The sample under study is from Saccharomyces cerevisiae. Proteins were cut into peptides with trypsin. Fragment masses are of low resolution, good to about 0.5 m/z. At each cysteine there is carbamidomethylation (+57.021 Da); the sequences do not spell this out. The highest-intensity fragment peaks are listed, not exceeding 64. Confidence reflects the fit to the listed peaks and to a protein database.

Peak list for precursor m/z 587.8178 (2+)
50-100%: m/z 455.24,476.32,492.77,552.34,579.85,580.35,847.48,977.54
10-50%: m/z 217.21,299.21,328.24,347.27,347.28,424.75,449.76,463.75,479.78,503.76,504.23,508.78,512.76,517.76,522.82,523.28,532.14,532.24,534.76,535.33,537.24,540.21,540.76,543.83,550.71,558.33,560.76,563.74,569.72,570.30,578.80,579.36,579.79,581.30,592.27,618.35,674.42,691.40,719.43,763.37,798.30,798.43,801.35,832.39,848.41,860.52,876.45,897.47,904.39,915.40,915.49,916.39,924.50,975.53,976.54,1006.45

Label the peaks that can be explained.
552.34,y9++
847.48,y7
476.32,y4
975.53,y8
915.40,b8
328.24,b3
897.47,b8-H2O
578.80,parent-H2O++
848.41,y7 isotope
347.28,y3

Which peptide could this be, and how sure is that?
- AKQEELESLK	secure, 99%